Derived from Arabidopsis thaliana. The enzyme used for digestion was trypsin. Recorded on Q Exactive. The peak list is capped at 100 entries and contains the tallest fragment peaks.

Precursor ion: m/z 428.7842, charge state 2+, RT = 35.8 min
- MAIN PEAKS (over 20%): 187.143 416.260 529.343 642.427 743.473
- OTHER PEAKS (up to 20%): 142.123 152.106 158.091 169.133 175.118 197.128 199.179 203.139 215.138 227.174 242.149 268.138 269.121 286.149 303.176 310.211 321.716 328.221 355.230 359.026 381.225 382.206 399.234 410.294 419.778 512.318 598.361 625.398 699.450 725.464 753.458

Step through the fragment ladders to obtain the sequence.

The precursor has m/z 428.7842 and charge 2+, which gives a neutral mass of 855.554 Da.

y ladder, starting at 19.018 for water plus a proton, read from the C-terminus:
y1 175.118: +156.100 = R
y2 303.176: +128.058 = Q
y3 416.260: +113.084 = L/I
y4 529.343: +113.083 = L/I
y5 642.427: +113.084 = L/I
y6 743.473: +101.046 = T
What remains between the final y ion and the whole peptide (MH+)? 113.09 = L/I

b ladder from the N-terminus, baseline proton = 1.007:
b2 215.138: +214.131 = a gap that fits L/I + T (order open)
b3 328.221: +113.083 = L/I

Match = LTILLQR, mass (calc.) = 855.554 Da. Note that the steps do not separate L from I.

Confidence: almost certain
Ion assignments: 642.43 y5 | 529.34 y4 | 743.47 y6 | 416.26 y3 | 187.14 a2 | 215.14 b2 | 310.21 b3-H2O | 197.13 b2-H2O | 175.12 y1 | 199.18 IL-CO internal | 303.18 y2 | 227.17 IL internal | 286.15 y2-NH3 | 399.23 y3-NH3 | 725.46 y6-H2O | 328.22 b3 | 512.32 y4-NH3 | 242.15 LQ internal | 625.40 y5-NH3 | 419.78 precursor-H2O++ | 158.09 y1-NH3 | 321.72 y5++ | 355.23 LLQ internal